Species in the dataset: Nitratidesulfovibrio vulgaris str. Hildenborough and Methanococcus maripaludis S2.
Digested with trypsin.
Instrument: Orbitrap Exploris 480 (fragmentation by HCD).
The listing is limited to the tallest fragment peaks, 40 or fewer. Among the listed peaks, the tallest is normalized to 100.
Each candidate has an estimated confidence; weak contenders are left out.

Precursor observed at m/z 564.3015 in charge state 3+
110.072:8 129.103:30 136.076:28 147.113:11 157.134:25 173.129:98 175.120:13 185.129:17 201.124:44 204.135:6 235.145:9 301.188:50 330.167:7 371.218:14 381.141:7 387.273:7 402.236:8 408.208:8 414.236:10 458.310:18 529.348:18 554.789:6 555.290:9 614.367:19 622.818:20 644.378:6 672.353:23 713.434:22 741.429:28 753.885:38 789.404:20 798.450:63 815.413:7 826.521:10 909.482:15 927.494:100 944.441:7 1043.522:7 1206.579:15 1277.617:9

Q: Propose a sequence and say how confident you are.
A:
1. LAYVDQNRESLTPGK (confidence 99%)

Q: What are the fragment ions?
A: 129.10 (y1-18), 136.08 (Y immonium), 147.11 (y1), 157.13 (a2), 185.13 (b2), 204.14 (y2), 301.19 (y3), 330.17 (ESL internal), 402.24 (y4), 622.82 (y11^2+), 672.35 (y12^2+), 753.89 (y13^2+), 789.40 (y14^2+)

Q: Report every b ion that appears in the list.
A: b2.

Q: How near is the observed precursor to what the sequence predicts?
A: Against the calculated m/z of 564.2968, the error is +8.3 ppm.

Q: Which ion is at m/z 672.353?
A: m/z 672.353 is y12^2+: the last 12 residues (VDQNRESLTPGK), charge 2+.

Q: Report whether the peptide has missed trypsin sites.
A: 1 missed: after R8.